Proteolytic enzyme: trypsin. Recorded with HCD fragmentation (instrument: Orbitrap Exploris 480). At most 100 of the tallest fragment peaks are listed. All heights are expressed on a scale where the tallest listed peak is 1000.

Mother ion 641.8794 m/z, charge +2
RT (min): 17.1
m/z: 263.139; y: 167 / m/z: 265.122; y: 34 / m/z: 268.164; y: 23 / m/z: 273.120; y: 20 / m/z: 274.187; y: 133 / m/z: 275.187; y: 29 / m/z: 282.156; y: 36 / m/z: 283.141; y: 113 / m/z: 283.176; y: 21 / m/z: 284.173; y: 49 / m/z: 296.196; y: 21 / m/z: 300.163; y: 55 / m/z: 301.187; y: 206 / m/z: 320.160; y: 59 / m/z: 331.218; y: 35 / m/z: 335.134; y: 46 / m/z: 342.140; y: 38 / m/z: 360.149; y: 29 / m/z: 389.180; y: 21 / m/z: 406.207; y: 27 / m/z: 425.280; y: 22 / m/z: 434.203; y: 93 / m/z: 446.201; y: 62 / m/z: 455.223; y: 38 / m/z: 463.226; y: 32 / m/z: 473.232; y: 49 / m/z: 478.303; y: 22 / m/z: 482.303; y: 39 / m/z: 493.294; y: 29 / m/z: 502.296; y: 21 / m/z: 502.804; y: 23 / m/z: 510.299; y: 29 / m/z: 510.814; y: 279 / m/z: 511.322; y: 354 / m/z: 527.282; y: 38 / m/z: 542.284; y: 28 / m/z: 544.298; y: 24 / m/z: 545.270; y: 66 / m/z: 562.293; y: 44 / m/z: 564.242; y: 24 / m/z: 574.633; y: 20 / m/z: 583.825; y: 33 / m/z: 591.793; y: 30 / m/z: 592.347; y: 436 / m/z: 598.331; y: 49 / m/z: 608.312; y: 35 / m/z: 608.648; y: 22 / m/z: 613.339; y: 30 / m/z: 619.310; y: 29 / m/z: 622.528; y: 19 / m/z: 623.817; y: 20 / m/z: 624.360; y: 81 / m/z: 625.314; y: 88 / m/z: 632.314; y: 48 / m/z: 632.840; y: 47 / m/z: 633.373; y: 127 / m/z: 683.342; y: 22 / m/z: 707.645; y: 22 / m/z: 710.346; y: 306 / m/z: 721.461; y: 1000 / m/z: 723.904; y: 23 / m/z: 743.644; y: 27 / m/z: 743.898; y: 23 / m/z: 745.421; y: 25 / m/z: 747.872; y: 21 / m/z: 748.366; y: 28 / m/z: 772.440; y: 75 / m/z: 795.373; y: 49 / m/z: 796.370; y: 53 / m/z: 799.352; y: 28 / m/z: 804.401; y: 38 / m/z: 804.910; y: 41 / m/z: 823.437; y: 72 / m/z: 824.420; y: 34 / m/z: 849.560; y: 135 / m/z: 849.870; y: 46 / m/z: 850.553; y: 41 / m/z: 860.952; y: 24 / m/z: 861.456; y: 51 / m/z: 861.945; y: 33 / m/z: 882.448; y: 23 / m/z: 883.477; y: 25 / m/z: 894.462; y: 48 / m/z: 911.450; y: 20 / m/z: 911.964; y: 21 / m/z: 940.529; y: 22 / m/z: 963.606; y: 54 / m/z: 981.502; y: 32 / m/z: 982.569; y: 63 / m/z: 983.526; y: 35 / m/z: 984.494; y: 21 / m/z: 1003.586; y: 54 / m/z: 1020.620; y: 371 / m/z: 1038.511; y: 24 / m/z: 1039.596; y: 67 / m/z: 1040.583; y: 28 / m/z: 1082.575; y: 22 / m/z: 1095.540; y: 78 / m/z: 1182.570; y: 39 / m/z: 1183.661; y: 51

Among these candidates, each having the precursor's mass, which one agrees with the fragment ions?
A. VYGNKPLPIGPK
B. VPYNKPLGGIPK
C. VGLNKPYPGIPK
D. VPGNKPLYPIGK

Answer A: VYGNKPLPIGPK. Count the b and y ions that match: 17 for A, 3 for B, 5 for C and 2 for D.

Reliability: 99%
Peak labels:
301.187 → y3 +GPK
511.322 → y5 +PI
721.461 → y7 +PL
849.560 → y8 +K
425.280 → y8^2
963.606 → y9 +N
482.303 → y9^2
1020.620 → y10 +G
510.814 → y10^2
592.347 → y11^2 +Y
263.139 → b2 +VY
320.160 → b3 +G
434.203 → b4 +N
562.293 → b5 +K
772.440 → b7 +PL
982.569 → b9 +PI
1039.596 → b10 +G
283.176 → y3-H2O
1003.586 → y10-NH3
502.296 → y10-NH3^2
583.825 → y11-NH3^2
545.270 → b5-NH3
406.207 → a4
633.373 → p-NH3^2
268.164 → internal PIG
335.134 → internal YGN
478.303 → internal PLPIG